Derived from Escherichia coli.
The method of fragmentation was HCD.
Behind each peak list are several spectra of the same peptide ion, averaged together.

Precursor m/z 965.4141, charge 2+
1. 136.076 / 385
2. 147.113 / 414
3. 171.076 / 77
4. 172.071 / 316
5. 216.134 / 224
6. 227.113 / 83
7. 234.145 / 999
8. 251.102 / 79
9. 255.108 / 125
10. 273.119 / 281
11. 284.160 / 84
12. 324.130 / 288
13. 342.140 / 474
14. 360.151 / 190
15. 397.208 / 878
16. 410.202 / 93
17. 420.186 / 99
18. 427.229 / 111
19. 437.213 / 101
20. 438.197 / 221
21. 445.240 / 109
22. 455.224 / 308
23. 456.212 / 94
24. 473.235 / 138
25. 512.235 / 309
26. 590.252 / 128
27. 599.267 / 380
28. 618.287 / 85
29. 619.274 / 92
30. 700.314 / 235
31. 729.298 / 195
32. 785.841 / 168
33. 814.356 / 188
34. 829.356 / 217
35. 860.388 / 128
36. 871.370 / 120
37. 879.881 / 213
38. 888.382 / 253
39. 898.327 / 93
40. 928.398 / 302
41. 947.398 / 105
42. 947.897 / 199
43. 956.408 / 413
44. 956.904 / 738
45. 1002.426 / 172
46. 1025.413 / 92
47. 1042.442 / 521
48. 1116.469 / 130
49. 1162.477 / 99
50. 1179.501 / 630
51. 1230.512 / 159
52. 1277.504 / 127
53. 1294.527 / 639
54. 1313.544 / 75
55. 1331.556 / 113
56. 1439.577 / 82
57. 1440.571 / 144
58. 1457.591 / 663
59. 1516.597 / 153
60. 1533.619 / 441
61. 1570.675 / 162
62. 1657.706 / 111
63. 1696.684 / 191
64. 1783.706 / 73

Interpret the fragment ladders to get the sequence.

Neutral mass 1928.814 Da (precursor m/z 965.4141, 2+).

y ions, from the C-terminus, starting at water plus a proton (19.018):
y1 147.113: +128.095 = K
y2 234.145: +87.032 = S
y3 397.208: +163.063 = Y
y4 512.235: +115.027 = D
y5 599.267: +87.032 = S
y6 700.314: +101.047 = T
y7 814.356: +114.042 = N
y8 928.398: +114.042 = N
y9 1042.442: +114.044 = N
y10 1179.501: +137.059 = H
y11 1294.527: +115.026 = D
y12 1457.591: +163.064 = Y
y13 1570.675: +113.084 = L/I
y14 1657.706: +87.031 = S
Last y ion to whole peptide (MH+): 272.11 = a gap (residues unknown)

b ladder, read from the N-terminal end, beginning with a proton (1.007):
b2 172.071: +171.064 = a gap (could be G + N, in either order)
b3 273.119: +101.048 = T
b4 360.151: +87.032 = S
b5 473.235: +113.084 = L/I
b 888.382: +415.147 = a gap (residues unknown)
b 1002.426: +114.044 = N
b 1116.469: +114.043 = N
b 1230.512: +114.043 = N
b 1331.556: +101.044 = T
b 1533.619: +202.063 = a gap (could be A + M, or C + V, or D + S, in either order)
b 1696.684: +163.065 = Y
b 1783.706: +87.022 = S
Last b -> MH+ - H2O (whole peptide): 128.10 = K

Combined: <171.064>TSLYDHNNNTSDYSK. These steps give only the mass of each gap. Any L could be I.

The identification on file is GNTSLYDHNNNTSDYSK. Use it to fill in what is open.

171.064: GN, 171.064 by calculation
Calculated mass 1928.814 Da; observed 1928.814 Da.

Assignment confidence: firm, 99%
Fragment ions:
y1 147.113
y2 234.145
y3 397.208
y4 512.235
y5 599.267
y6 700.314
y7 814.356
y8 928.398
y9 1042.442
y10 1179.501
y10 2+ 590.252
y11 1294.527
y12 1457.591
y12 2+ 729.298
y13 1570.675
y13 2+ 785.841
y14 1657.706
y14 2+ 829.356
y15 2+ 879.881
b2 172.071
b3 273.119
b4 360.151
b5 473.235
b8 888.382
b9 1002.426
b10 1116.469
b11 1230.512
b12 1331.556
b14 1533.619
b15 1696.684
b16 1783.706
y2-H2O 216.134
y9-NH3 1025.413
y10-NH3 1162.477
y11-NH3 1277.504
y12-H2O 1439.577
y12-NH3 1440.571
b3-H2O 255.108
b4-H2O 342.140
b5-H2O 455.224
b5-NH3 456.212
b6-H2O 618.287
b6-NH3 619.274
b12-H2O 1313.544
b14-NH3 1516.597
a5 445.240
a8 860.388
prec-H2O 2+ 956.408
prec-NH3 2+ 956.904
internal YS 251.102
imm Y 136.076